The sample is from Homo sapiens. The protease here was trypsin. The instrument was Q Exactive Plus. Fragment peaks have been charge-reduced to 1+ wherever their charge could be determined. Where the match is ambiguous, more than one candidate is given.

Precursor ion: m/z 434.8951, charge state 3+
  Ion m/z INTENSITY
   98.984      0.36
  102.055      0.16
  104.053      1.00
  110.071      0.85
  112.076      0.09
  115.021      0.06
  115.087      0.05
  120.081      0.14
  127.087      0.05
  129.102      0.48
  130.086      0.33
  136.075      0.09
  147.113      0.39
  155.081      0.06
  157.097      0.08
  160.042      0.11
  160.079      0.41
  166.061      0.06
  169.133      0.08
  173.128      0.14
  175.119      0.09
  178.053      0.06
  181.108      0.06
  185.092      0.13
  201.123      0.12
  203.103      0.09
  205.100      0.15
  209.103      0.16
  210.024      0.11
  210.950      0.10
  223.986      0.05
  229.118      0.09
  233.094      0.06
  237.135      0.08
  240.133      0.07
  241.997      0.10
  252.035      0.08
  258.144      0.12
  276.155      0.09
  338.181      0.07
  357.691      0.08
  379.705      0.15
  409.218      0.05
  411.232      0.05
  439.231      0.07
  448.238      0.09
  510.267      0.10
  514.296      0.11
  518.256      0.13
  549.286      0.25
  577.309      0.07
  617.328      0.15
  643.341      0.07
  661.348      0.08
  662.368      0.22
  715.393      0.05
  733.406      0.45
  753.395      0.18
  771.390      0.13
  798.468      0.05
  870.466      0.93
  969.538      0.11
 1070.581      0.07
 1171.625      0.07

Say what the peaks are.
102.055: immonium E, 104.053: immonium M, 175.119: y1, 357.691: y6(2+), 518.256: y4, 549.286: y10-NH3(2+), 617.328: y5, 771.390: y7, 870.466: y8

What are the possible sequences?
1) TSLMVGPVDEVR - 0.99